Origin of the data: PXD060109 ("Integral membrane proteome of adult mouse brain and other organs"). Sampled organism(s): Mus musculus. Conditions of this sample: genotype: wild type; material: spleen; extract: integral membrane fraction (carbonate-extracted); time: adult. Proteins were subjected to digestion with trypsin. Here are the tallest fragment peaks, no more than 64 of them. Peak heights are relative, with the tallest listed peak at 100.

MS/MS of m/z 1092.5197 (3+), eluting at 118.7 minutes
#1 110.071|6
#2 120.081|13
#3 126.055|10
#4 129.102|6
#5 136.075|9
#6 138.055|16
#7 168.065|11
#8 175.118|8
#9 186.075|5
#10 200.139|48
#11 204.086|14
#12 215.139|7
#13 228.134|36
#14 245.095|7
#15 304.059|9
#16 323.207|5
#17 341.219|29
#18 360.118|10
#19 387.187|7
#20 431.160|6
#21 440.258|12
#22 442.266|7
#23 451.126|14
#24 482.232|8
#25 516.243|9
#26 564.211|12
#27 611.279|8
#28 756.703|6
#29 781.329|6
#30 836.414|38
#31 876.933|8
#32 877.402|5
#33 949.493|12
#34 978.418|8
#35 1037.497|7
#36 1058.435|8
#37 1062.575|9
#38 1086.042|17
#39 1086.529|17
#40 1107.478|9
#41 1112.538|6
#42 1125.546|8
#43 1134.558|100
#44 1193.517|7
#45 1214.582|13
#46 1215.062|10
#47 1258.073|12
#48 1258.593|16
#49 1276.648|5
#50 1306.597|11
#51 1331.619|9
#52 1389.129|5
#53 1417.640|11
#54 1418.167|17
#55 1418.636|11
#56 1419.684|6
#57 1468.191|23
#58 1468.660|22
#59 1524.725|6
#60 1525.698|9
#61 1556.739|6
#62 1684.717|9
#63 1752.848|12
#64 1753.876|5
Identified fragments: 175.118 y1 | 482.232 y4 | 611.279 y5 | 978.418 y8 | 1193.517 y10 | 1306.597 y11 | 1419.684 y12 | 1556.739 y13 | 1752.848 y15 | 876.933 y15++ | 1037.497 y18++ | 1086.042 y19++ | 1134.558 y20++ | 1214.582 y21++ | 1258.073 y22++ | 1331.619 y23++ | 1389.129 y24++ | 1417.640 y25++ | 1468.191 y26++ | 1524.725 y27++ | 228.134 b2 | 341.219 b3 | 442.266 b4 | 1125.546 y20-H2O++ | 323.207 b3-H2O | 200.139 a2 | 1086.529 precursor-H2O+++ | 215.139 int. LT | 387.187 int. LTGD | 516.243 int. PPGYT | 110.071 immonium H | 120.081 immonium F | 136.075 immonium Y
Putative IDs: {"NLLTGDFSC(+57.02)PPGYTPVHLLSQTHEEGYSR": 0.99}
Chemical formula: C144H215N39O47S; Monoisotopic mass: 3274.5353 Da; Cleavages seen: 19 of 28; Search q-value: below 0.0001; Protein match: Macrophage-expressed gene 1 protein (Mpeg1, A0AAQ4VMR7); Location: 408-436; Taxon: Mus musculus; Observed mass: 3274.537 Da; Residues the ladder does not order: N1-L2, G12-T14, P15-V16, S20-Q21, T22-E24, G26-S28